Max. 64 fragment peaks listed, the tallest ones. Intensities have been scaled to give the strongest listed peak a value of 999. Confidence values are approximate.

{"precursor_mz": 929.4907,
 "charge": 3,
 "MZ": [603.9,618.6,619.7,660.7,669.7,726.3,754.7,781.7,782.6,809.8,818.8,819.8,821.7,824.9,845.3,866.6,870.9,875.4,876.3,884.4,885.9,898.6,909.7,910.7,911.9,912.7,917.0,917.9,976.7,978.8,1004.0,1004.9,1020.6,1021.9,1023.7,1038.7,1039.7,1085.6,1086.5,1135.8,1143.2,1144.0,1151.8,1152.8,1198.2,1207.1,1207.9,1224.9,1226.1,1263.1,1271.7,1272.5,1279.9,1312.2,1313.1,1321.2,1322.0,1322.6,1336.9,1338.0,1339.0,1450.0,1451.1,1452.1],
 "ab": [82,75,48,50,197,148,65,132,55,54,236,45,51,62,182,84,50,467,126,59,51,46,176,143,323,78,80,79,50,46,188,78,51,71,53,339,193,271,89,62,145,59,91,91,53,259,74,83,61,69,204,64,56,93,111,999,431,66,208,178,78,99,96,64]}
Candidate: VNIRPDEISSIILGQIEQYDQEVK (prob. 90%)
Mods: none
Theoretical neutral mass: 2785.4498 Da
Bonds covered: 11 of 23
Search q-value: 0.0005
Protein: ATP synthase subunit alpha (atpA, C7B2E9)
Precursor neutral mass: 2785.450 Da
Explained peaks: 875.4 (b16^2+) | 1038.7 (y8) | 1085.6 (b19^2+) | 1207.1 (b21^2+) | 818.8 (b15^2+) | 1336.9 (y11) | 669.7 (b12^2+) | 1039.7 (y8 iso1) | 1004.0 (b18^2+) | 909.7 (y7) | 726.3 (b13^2+) | 781.7 (y6) | 1450.0 (y12) | 1152.8 (y20^2+) | 1151.8 (y9) | 1224.9 (b11) | 618.6 (y5) | 754.7 (b14^2+) | 1226.1 (b11 iso1) | 1279.9 (y10) | 782.6 (y6 iso1) | 1020.6 (y8-18)

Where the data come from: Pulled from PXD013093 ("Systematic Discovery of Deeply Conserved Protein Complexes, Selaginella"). The material is from Selaginella moellendorffii. Sample conditions: run type: fraction series; material: green tissue; extract: native protein extract, size exclusion chromatography; fraction: SEC fraction 23. Digestion protease: trypsin. The measurements were made on Orbitrap Fusion Lumos. Fragments were measured at unit resolution, so match them within 0.5 m/z.